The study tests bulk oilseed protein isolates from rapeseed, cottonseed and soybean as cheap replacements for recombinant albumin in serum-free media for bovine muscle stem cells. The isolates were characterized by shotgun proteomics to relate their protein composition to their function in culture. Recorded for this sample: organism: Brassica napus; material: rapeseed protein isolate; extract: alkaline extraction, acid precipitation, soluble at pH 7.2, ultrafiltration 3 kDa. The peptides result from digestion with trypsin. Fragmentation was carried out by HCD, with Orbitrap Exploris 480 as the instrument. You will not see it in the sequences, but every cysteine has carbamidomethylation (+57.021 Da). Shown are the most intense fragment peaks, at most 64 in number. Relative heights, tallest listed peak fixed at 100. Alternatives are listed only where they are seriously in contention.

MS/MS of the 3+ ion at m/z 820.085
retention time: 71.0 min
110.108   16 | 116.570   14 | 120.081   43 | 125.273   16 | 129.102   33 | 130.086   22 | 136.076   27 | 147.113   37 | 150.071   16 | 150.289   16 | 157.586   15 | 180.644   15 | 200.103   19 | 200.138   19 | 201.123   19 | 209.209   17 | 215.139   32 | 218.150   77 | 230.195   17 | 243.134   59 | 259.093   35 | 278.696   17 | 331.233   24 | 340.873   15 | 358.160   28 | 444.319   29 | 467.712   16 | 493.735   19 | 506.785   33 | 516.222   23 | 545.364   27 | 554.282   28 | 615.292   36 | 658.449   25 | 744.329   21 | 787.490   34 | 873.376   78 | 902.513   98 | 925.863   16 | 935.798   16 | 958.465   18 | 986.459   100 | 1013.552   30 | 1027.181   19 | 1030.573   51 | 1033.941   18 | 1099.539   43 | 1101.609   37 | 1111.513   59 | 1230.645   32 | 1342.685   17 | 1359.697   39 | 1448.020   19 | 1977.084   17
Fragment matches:
147.11  y1
218.15  y2
331.23  y3
444.32  y4
545.36  y5
658.45  y6
787.49  y7
902.51  y8
1030.57  y9
1101.61  y10
1230.65  y11
1359.70  y12
516.22  b5
615.29  b6
744.33  b7
873.38  b8
986.46  b9
1099.54  b10
129.10  y1-H2O
130.09  y1-NH3
200.14  y2-H2O
201.12  y2-NH3
1013.55  y9-NH3
506.79  y9-H2O²⁺
958.47  a9
200.10  AQ internal
215.14  LT internal
243.13  EL internal
259.09  EE internal
358.16  VEE internal
Leading candidate: LGCGQVEELIEEAQDELTLIAK [99%]
Modifications: only the fixed ones; Calculated mass: 2457.2309 Da; Explained intensity: 70%; Bond coverage: 17 of 21; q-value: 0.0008; Observed mass: 2457.233 Da; Residues the ladder does not order: L1-Q5